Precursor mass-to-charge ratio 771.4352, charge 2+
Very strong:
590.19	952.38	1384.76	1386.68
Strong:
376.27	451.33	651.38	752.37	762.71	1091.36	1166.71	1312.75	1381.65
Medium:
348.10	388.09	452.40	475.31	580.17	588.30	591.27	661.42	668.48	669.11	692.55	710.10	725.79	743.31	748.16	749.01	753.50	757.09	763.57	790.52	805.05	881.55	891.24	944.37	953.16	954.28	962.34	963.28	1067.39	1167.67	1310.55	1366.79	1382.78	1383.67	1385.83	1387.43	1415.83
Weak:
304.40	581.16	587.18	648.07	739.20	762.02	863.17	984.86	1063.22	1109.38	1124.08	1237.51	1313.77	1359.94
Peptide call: (tmtpro)-AVDAETAEK(tmtpro) (confidence 99%)
Error: -2.3 ppm | Matched intensity: 52% | Cleavages seen: 8 of 8 | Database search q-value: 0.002 | Species: Streptococcus sp. | Residues whose order the peaks leave open: none
Assignments: a1+ 348.10, b1+ 376.27, y1+ 451.33, y1+ 13C 452.40, b2+ 475.31, y2+ 580.17, y2+ 13C 581.16, b3+ 590.19, b3+ 13C 591.27, y3+ 651.38, b4+ 661.42, y4+ 752.37, prec-H2O++ 762.71, b5+ 790.52, y5+ 881.55, b6+ 891.24, b7-H2O+ 944.37, y6+ 952.38, b7+ 962.34, b7+ 13C 963.28, y7+ 1067.39, b8+ 1091.36, y8+ 1166.71, y8+ 13C 1167.67

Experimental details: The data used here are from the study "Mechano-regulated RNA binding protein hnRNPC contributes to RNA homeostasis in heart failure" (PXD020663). This sample is of Homo sapiens origin. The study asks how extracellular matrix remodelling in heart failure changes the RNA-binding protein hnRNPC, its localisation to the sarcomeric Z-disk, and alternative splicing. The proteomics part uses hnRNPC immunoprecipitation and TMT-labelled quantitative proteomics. The protein sample was treated with trypsin for digestion. These are CID spectra acquired on Orbitrap Fusion Lumos. Fragment masses are of low resolution, good to about 0.5 m/z.